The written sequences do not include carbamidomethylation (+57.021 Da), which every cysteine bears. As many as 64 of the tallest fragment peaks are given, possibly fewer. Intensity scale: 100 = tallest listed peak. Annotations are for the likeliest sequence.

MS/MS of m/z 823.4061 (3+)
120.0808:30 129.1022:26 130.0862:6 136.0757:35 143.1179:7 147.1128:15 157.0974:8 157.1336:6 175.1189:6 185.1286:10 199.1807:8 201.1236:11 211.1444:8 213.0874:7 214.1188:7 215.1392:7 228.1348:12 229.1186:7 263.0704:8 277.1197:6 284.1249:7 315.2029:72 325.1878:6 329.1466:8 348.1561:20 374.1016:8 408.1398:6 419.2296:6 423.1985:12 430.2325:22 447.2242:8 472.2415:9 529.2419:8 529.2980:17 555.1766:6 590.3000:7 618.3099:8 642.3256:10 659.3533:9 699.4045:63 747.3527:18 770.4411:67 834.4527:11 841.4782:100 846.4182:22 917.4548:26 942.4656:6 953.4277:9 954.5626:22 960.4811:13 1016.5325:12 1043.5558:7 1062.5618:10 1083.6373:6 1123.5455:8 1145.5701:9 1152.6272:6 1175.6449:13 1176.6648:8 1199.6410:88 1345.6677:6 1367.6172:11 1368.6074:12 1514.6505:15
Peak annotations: 147.1128: y1 +K, 315.2029: y3 +PA, 430.2325: y4 +D, 529.2980: y5 +V, 699.4045: y7 +GI, 770.4411: y8 +A, 841.4782: y9 +A, 954.5626: y10 +I, 1345.6677: y13 +EDM(+15.99), 157.0974: b2 +GV, 214.1188: b3 +G, 659.3533: b7, 960.4811: b10 +TEA, 1123.5455: b11 +Y, 1367.6172: b13 +ED, 1514.6505: b14 +M(+15.99), 130.0862: y1-NH3, 201.1236: y2-NH3, 1152.6272: y12-CH4SO, 529.2419: b6-NH3, 642.3256: b7-NH3, 942.4656: b10-H2O, 129.1022: a2, 157.1336: int. AL-CO, 185.1286: int. AL, 213.0874: int. DP, 215.1392: int. LT, 263.0704: int. DM(+15.99), 284.1249: int. DPA, 408.1398: int. YED, 555.1766: int. YEDM(+15.99), 120.0808: Imm-F, 136.0757: Imm-Y
ID: GVGFNALTEAYEDM(+15.99)IAAGIVDPAK
Probability correct: 99%
Molecular formula: C109H170N26O37S
Monoisotopic mass: 2467.1941 Da
Precursor mass error: +1.0 ppm
Share of listed intensity explained: 62%
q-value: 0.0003

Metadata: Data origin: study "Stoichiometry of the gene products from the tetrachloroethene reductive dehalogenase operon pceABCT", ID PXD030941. Cell-free extracts and soluble and membrane fractions from cultures grown on H2 with tetrachloroethene were analysed by discovery shotgun proteomics. These runs guided peptide selection for a targeted, heavy-peptide quantification. Digestion protease: trypsin. Spectra from Orbitrap Exploris 480.